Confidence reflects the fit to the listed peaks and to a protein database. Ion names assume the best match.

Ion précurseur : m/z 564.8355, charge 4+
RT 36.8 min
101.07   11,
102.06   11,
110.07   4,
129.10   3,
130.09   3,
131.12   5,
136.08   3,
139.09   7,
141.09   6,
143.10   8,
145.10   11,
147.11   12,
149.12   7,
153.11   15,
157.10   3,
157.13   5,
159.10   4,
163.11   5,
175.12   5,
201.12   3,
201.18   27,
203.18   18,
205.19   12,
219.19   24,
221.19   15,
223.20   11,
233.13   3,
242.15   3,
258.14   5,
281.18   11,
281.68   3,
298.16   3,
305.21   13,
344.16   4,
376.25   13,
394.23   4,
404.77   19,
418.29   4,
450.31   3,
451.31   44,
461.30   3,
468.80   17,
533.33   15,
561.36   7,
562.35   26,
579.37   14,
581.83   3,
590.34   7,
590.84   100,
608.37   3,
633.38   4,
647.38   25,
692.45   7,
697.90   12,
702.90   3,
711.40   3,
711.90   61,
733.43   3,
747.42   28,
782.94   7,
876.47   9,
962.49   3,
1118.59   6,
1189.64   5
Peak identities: 451.31 -> y1+ +K[+304.2054]; 579.37 -> y2+ +Q; 692.45 -> y3+ +L; 376.25 -> b1+ +[+304.2054]-A; 404.77 -> b2++ +K[+304.2054]; 468.80 -> b3++ +Q; 533.33 -> b4++ +E; 590.84 -> b5++ +D; 647.38 -> b6++ +L; 711.90 -> b7++ +E; 747.42 -> b8++ +A; 782.94 -> b9++ +A; 561.36 -> y2-H2O+; 562.35 -> y2-NH3+; 581.83 -> b5-H2O++; 702.90 -> b7-H2O++; 101.07 -> immonium Q; 102.06 -> immonium E; 305.21 -> cleaved tag
Peptide: [+304.2054]-AK[+304.2054]QEDLEAALQK[+304.2054] (99%)
Mods: an iTRAQ 8-plex tag on the N-terminus, an iTRAQ 8-plex tag on K2 and an iTRAQ 8-plex tag on K12
Chemical formula: C78[13C]21H170N25[15N]3O30
Precursor error: -5.5 ppm
Matched intensity: 57%
Bond coverage: 11 of 11
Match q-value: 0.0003
Measured neutral mass: 2255.313 Da

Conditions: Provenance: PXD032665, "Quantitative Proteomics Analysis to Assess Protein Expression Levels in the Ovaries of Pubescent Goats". The origin of the sample is Capra hircus. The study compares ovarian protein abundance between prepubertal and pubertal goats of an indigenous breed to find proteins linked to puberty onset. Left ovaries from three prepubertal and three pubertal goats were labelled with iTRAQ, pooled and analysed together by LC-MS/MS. Recorded for this sample: strain: Anhui white goat; material: ovary; itraq mix: prepubertal and pubertal ovaries. Proteolysis was carried out with trypsin. Source instrument: Q Exactive HF.